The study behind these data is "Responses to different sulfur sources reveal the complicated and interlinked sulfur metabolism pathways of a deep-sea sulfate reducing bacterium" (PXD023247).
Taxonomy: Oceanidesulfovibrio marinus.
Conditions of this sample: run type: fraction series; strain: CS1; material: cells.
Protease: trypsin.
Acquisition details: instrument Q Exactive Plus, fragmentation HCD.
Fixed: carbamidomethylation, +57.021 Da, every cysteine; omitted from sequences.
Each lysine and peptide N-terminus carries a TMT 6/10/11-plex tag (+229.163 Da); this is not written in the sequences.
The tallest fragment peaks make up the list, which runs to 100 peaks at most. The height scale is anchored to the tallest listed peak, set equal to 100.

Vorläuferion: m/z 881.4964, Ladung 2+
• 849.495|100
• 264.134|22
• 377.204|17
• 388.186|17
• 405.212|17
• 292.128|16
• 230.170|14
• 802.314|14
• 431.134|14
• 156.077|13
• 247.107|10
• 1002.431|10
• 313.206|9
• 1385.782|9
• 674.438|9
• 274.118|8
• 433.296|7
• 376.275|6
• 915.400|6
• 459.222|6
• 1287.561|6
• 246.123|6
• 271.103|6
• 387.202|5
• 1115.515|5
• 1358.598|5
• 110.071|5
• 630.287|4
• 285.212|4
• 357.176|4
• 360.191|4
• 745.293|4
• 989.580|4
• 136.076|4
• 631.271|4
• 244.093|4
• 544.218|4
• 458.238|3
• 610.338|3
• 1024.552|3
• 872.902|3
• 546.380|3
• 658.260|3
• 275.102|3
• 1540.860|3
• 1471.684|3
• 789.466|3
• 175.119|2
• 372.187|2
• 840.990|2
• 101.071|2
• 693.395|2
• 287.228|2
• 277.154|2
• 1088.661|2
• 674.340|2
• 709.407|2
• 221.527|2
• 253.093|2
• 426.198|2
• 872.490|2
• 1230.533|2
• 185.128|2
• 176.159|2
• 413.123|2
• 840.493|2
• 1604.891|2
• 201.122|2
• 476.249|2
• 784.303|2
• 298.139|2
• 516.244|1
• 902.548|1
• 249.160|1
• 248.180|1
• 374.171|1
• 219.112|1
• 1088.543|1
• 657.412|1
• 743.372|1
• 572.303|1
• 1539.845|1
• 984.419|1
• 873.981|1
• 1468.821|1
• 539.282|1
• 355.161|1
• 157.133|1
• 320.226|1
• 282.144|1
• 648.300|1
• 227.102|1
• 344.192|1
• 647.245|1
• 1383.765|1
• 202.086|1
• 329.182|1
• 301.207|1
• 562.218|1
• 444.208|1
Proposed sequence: M(+15.99)PAEVSIDQLGK
Certainty: 0.90
Other candidates: none in contention
Mods: oxidation on M1
Formula: C71[13C]8H134N16[15N]2O24S
Monoisotopic mass: 1760.9748 Da
Precursor error: +1.9 ppm
Matched intensity: 38%
Bonds covered: 9 of 11
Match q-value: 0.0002
Protein match: NADH-quinone oxidoreductase subunit J (DQK91_03460, A0A6P1ZKW5)
Position in protein: 127-138
Order not shown by the fragments: P2-E4
Assignments: 101.071 (immonium Q); 230.170 (cleaved tag); 376.275 (y1); 377.204 (b1); 433.296 (y2); 546.380 (y3); 610.338 (b4-CH4SO); 657.412 (y4-NH3); 674.340 (b4); 674.438 (y4); 693.395 (y11++); 709.407 (b5-CH4SO); 789.466 (y5); 849.495 (precursor-CH4SO++); 872.490 (precursor-H2O++); 902.548 (y6); 989.580 (y7); 1024.552 (b8-CH4SO); 1088.543 (b8); 1385.782 (y11)